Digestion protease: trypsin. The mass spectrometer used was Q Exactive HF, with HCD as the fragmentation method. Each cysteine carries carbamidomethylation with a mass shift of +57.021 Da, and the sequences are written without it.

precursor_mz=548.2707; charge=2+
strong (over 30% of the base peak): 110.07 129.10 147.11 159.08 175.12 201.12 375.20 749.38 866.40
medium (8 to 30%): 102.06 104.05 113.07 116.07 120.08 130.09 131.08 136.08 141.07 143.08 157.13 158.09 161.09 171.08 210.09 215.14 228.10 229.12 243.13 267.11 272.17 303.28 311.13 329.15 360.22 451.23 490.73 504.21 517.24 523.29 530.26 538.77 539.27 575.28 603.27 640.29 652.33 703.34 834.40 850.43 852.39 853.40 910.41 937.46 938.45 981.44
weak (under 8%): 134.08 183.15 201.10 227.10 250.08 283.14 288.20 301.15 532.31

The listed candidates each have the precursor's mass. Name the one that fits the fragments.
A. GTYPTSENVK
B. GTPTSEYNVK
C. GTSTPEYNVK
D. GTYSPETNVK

Answer: C
Match counts for b and y ions: 4 for A, 6 for B, 9 for C and 4 for D.

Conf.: 0.99
Fragment assignments: 102.06 [imm E], 129.10 [y1-H2O], 130.09 [y1-NH3], 131.08 [a2], 136.08 [imm Y], 141.07 [b2-H2O], 147.11 [y1], 159.08 [b2], 228.10 [b3-H2O], 329.15 [b4-H2O], 360.22 [y3], 375.20 [y6^2], 504.21 [internal PEYN], 523.29 [y4], 539.27 [precursor-H2O^2], 652.33 [y5], 749.38 [y6], 850.43 [y7], 937.46 [y8]